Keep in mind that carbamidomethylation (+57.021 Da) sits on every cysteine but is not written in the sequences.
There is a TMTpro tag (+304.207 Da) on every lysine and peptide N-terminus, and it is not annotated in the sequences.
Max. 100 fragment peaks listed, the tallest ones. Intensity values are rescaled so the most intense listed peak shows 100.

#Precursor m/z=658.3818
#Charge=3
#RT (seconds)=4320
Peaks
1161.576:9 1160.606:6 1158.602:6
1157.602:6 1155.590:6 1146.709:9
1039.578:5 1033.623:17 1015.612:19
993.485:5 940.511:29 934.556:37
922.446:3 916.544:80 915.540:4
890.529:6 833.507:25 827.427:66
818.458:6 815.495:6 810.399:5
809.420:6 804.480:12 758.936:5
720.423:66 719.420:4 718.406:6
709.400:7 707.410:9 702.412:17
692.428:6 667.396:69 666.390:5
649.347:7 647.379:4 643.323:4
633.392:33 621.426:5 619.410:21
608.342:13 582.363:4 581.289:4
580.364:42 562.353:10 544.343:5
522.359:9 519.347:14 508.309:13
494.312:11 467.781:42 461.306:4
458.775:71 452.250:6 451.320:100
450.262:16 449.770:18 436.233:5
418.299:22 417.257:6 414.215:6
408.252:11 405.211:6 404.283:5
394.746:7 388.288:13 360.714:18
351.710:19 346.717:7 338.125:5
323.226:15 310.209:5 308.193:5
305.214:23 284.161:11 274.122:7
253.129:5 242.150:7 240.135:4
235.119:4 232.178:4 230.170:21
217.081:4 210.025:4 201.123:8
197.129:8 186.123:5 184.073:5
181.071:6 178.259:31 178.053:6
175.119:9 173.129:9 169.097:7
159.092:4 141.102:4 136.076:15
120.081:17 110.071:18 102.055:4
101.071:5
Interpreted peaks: 102.055 imm. E | 173.129 int. SL-CO | 201.123 int. SL | 217.081 int. SE | 274.122 int. LC | 305.214 intact tag | 405.211 y4-H2O++ | 414.215 y4++ | 418.299 b1 | 451.320 y1 | 519.347 b2 | 562.353 y2-H2O | 580.364 y2 | 633.392 b3 | 667.396 y3 | 692.428 a4 | 702.412 b4-H2O | 720.423 b4 | 809.420 y4-H2O | 810.399 y4-NH3 | 815.495 b5-H2O | 827.427 y4 | 833.507 b5 | 916.544 b6-H2O | 934.556 b6 | 940.511 y5 | 1015.612 b7-H2O | 1033.623 b7 | 1039.578 y6 | 1146.709 b8
Best hit: ITNSLTVLCSEK
Certainty: very strong
Mods: only the fixed ones
Elemental formula: C73[13C]14H151N17[15N]4O27S
Calculated mass: 1972.1160 Da
Error: +3.8 ppm
Matched intensity: 52%
Measured neutral mass: 1972.124 Da

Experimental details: The specimen is from Mus musculus. Recorded for this sample: material: heart. Digestion enzyme: trypsin. The spectra come from Orbitrap Fusion Lumos, and fragmentation was by HCD.